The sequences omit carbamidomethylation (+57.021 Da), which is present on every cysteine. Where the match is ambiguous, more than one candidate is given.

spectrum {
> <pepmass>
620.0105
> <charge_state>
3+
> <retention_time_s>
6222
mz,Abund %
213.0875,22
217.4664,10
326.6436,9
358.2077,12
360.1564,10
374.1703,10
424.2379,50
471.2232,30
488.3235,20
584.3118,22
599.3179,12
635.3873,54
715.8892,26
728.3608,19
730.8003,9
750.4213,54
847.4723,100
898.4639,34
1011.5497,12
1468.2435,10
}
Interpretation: GIEKPPFELPDFIK(+72.02)R
P(correct): 0.40
Close rivals: something else (confidence 0.60)
Precursor neutral mass: 1857.010 Da
Peak labels: 488.3235 y(3) +IK(+72.02)R, 635.3873 y(4) +F, 750.4213 y(5) +D, 847.4723 y(6) +P, 424.2379 y(6)++, 715.8892 y(11)++, 898.4639 b(8), 1011.5497 b(9) +L, 358.2077 y(2)-NH3, 213.0875 int. PD, 360.1564 int. PDF, 374.1703 int. PFE, 471.2232 int. PPFE, 584.3118 int. PPFEL

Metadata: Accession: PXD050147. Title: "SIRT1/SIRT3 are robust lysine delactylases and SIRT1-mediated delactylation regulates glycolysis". The sample originates from Homo sapiens. Recorded for this sample: strain: HepG2; material: cells; health: hepatoblastoma; genotype: SIRT1 knockout; extract: lysine lactylation peptide enrichment (pan anti-Kla). Proteins were proteolysed with trypsin. Tandem mass spectra were obtained on Q Exactive HF by means of HCD fragmentation.